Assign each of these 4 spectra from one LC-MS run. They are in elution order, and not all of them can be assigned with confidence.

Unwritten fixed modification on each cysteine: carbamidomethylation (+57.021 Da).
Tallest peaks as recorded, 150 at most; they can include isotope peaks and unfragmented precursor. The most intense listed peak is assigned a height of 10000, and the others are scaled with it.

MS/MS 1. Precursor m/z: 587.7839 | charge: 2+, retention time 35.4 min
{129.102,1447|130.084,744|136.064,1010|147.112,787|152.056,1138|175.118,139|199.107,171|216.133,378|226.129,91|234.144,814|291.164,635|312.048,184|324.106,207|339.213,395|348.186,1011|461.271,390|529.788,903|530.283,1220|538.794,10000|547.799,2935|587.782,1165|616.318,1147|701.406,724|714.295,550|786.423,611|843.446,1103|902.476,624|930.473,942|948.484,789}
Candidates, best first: {"RS[Phospho]LYNLGGSK": 0.99}
Mods: phosphorylation on S2 | Bonds covered: 6 of 9 | Protein match: Keratin, type II cytoskeletal 5 (KRT5, P13647) | Species: Homo sapiens | Cleavage: one end was not made by the enzyme | Residues the ladder does not order: R1-S2, L3-N5
Labelled peaks:
147.112,y1
234.144,y2
291.164,y3
348.186,y4
461.271,y5
324.106,b2
714.295,b5
129.102,y1-H2O
130.084,y1-NH3
216.133,y2-H2O
226.129,b2-H3PO4
339.213,b3-H3PO4
616.318,b5-H3PO4
786.423,b7-H3PO4
843.446,b8-H3PO4
930.473,b9-H3PO4
538.794,precursor-H3PO4++
587.782,precursor++

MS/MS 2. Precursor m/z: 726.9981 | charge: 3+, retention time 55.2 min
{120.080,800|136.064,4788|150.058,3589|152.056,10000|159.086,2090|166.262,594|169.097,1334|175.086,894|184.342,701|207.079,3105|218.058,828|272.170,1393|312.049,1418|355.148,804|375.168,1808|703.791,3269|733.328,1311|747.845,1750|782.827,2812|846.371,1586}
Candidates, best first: {"LSSESHHGGS[Phospho]PIHWVLPAGM": 0.55, "LSSES[Phospho]HHGGSPIHWVLPAGM": 0.10, "LS[Phospho]SESHHGGSPIHWVLPAGM": 0.10, "LSS[Phospho]ESHHGGSPIHWVLPAGM": 0.10}
Protein match: YTH domain-containing protein 1 (YTHDC1, Q96MU7) | Species: Homo sapiens
Labelled peaks (top candidate):
150.058,y1
207.079,y2
375.168,y4
703.791,b13++
846.371,b15++
747.845,b14-H3PO4++

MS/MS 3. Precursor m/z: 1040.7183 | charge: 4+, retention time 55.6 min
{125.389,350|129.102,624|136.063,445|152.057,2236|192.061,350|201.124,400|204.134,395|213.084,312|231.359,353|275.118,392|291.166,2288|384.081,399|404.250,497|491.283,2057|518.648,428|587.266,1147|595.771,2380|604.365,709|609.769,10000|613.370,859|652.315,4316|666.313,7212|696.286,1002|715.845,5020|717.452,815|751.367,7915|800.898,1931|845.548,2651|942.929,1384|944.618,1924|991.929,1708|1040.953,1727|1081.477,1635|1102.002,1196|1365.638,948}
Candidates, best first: {"CGSGPVHISGQHLVAVEEDAES[Phospho]EDEEEEDVKLLSISGK selected as M+1": 0.20, "CGSGPVHIS[Phospho]GQHLVAVEEDAESEDEEEEDVKLLSISGK selected as M+1": 0.15, "CGS[Phospho]GPVHISGQHLVAVEEDAESEDEEEEDVKLLSISGK selected as M+1": 0.15, "CGS[Phospho]GPVHISGQ[Deamidated]HLVAVEEDAESEDEEEEDVKLLSISGK": 0.05}
Labelled peaks (top candidate):
204.134,y2
291.166,y3
404.250,y4
491.283,y5
604.365,y6
717.452,y7
845.548,y8
944.618,y9
129.102,y1-H2O

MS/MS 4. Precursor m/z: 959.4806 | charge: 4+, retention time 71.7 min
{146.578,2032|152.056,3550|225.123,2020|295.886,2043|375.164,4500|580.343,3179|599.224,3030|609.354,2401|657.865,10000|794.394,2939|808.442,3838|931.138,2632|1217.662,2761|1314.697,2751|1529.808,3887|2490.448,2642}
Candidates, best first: {"LQGELLPTYTHYLPPGS[Phospho]PTPYNPPLAGAPMPLTHL selected as M+1": 0.30, "LQGELLPTYTHYLPPGSPT[Phospho]PYNPPLAGAPMPLTHL selected as M+1": 0.15, "LQGELLPTYTHYLPPGSPTPY[Phospho]NPPLAGAPMPLTHL selected as M+1": 0.10}
Labelled peaks (top candidate):
580.343,y5
808.442,y7
1217.662,y12
657.865,y13++
1529.808,b13
225.123,b2-NH3
375.164,int. PYN

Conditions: This one is from Homo sapiens. The sample: material: cancer cell line. Protease for the digest: trypsin. Instrument = Q Exactive Plus.